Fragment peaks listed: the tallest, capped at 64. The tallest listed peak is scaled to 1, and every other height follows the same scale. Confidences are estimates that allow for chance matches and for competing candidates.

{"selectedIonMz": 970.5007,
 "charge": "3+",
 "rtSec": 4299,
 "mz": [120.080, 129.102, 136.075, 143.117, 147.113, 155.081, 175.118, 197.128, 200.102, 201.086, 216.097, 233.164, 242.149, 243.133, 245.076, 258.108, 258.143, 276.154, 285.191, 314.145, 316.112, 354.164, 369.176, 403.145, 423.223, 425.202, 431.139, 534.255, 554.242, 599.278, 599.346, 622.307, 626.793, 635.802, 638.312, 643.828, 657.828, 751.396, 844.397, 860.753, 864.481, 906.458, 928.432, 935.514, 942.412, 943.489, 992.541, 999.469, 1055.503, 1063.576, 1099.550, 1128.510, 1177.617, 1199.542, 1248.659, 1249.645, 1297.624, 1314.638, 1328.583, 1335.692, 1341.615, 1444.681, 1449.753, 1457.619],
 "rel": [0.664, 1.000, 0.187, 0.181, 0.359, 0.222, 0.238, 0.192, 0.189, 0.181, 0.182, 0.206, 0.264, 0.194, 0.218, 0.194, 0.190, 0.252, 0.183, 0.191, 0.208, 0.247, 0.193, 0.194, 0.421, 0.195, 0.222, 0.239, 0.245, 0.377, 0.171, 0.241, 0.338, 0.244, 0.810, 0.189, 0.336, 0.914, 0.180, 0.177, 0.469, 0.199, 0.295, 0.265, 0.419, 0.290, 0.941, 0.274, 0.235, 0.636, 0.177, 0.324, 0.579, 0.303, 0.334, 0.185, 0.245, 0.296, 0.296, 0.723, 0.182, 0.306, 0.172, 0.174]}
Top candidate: [Carbamyl]-KLGEKLTADDEAFLSANAGAILSQFEK (99%)
Modified residues: carbamylation on the N-terminus
Molecular formula: C128H205N33O44
Calculated monoisotopic mass: 2908.4818 Da
Bond coverage: 16 of 26
Source protein: Protein LZIC (LZIC, Q8WZA0)
Residues: 140-166
Measured neutral mass: 2908.480 Da
Order not fixed by the main ion series: K1-L2, G3-K5, L6-E11, F13-L14, S23-Q24
Fragment ions: 120.08 F immonium, 129.10 y1-H2O, 147.11 y1, 200.10 internal AGA, 201.09 internal EA, 216.10 internal SQ, 242.15 internal GAI, 245.08 internal DE, 258.14 y2-H2O, 276.15 y2, 285.19 b2, 314.15 internal ANAG, 316.11 internal DEA, 403.15 internal TADD, 423.22 y3, 431.14 internal ADDE, 534.26 y4-NH3, 599.35 b5, 622.31 b11^2+, 638.31 y5, 657.83 b12^2+, 751.40 y6, 864.48 y7, 935.51 y8, 992.54 y9, 1063.58 y10, 1177.62 y11, 1248.66 y12, 1297.62 b12-NH3, 1314.64 b12, 1335.69 y13, 1444.68 b13-NH3

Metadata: Derived from Homo sapiens. Conditions of this sample: clinical group: histologically normal; time: fetal; material: testis; extract: basic reversed-phase peptide fractionation; method: basic reversed-phase fractionation, LTQ Orbitrap Elite; fraction: 27. Peptides were produced with trypsin as the protease. Ion dissociation was performed by HCD.